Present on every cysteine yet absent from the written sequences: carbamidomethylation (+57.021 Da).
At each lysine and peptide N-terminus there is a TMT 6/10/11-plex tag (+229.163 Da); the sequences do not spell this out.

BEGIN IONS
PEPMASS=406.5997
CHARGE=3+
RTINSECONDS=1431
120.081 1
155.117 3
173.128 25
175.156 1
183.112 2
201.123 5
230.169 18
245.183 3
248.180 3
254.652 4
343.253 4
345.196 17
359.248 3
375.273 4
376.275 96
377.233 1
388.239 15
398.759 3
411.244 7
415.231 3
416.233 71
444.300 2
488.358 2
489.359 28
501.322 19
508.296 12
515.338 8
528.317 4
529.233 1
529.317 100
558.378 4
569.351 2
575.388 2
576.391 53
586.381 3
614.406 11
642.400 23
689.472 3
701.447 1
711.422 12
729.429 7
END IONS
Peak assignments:
y1	376.28
y2	489.36
y2²⁺	245.18
y3	576.39
y4	689.47
b1	345.20
b2	416.23
b3	529.32
b4	642.40
b5	729.43
y1-NH3	359.25
y3-H2O	558.38
b5-H2O	711.42
a2	388.24
a3	501.32
a4	614.41
int LS-CO	173.13
int LS-H2O	183.11
int LS	201.12
cleaved tag	230.17
Rank 1: DALLSLK - 0.99
Modifications: only the fixed ones | Chemical formula: C50[13C]8H102N10[15N]2O15 | Intensity explained: 88% | Bonds covered: 6 of 6 | Neutral mass: 1216.777 Da

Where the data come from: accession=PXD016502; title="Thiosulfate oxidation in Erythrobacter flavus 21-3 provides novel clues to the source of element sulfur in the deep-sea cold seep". The sample was taken from Qipengyuania flava. Cells lysed in 8 M urea with sonication, reduced, alkylated and digested with trypsin; TMT labelled; high-pH reversed-phase fractionation into 18 fractions; nanoLC-MS/MS on a Q Exactive Plus with an EASY-nLC 1000. The protease used was trypsin. Run on Q Exactive Plus, fragmented with HCD.